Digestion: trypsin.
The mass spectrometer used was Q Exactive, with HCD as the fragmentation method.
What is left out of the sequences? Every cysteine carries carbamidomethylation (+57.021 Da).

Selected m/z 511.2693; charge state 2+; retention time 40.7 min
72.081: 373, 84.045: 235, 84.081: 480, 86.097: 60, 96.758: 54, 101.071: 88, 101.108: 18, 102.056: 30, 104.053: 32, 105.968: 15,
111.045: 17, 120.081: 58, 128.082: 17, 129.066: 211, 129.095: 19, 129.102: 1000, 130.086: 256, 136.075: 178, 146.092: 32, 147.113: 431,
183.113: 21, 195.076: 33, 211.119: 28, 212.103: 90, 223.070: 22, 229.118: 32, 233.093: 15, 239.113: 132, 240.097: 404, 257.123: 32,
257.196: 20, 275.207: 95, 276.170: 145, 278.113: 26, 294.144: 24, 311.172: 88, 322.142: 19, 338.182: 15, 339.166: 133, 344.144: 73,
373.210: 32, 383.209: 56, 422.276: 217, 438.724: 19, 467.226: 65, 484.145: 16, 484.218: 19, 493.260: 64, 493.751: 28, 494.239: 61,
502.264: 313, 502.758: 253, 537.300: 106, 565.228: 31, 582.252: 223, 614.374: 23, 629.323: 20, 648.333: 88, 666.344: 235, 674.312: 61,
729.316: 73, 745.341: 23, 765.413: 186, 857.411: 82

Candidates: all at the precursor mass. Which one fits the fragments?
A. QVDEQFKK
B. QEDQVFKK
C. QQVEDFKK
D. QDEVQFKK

QQVEDFKK, candidate C.

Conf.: almost certain, 99%
Annotated peaks: 72.081 [imm. V]; 84.045 [imm. E-18]; 84.081 [imm. K-17]; 101.071 [a1]; 101.108 [imm. K]; 102.056 [imm. E]; 120.081 [imm. F]; 129.102 [y1-18]; 130.086 [y1-17]; 147.113 [y1]; 229.118 [internal-VE]; 239.113 [b2-18]; 240.097 [b2-17]; 257.123 [b2]; 257.196 [y2-18]; 275.207 [y2]; 276.170 [internal-FK]; 338.182 [b3-18]; 339.166 [b3-17]; 344.144 [internal-VED]; 383.209 [y6(2+)]; 422.276 [y3]; 438.724 [y7-17(2+)]; 467.226 [b4-18]; 502.264 [precursor-18(2+)]; 502.758 [precursor-17(2+)]; 537.300 [y4]; 582.252 [b5-18]; 648.333 [y5-18]; 666.344 [y5]; 729.316 [b6-18]; 765.413 [y6]; 857.411 [b7-18]